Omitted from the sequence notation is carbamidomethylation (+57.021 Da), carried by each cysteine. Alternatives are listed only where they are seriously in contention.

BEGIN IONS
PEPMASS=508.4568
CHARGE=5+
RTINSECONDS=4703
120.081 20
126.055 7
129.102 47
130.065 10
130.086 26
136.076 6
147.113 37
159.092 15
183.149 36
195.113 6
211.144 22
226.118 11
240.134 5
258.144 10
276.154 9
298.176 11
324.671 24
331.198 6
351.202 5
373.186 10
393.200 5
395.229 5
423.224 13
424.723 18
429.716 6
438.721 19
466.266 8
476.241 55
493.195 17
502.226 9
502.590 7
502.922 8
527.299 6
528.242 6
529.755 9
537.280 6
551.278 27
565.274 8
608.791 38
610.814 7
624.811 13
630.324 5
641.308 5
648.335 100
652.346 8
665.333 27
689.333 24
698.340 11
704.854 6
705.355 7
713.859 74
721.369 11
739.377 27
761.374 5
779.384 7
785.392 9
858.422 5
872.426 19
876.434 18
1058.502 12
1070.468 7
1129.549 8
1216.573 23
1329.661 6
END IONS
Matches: {"KLQDIFSHIRDASVDDGIHDEK": "60%"}
Neutral mass: 2537.248 Da
Marked peaks: 120.08 [immonium F], 129.10 [y1-H2O], 130.09 [y1-NH3], 147.11 [y1], 258.14 [y2-H2O], 276.15 [y2], 528.24 [y4], 698.34 [y6], 785.39 [y14++]

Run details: The origin of the sample is Trichoplusia ni. Sample conditions: strain: High Five cells; material: purified recombinant human UBR4/KCMF1/CALM1 complex with copurified insect proteins; extract: HisTrap affinity and size-exclusion purification. The protease used was trypsin. MS2 spectra: HCD, acquired on Orbitrap Exploris 480.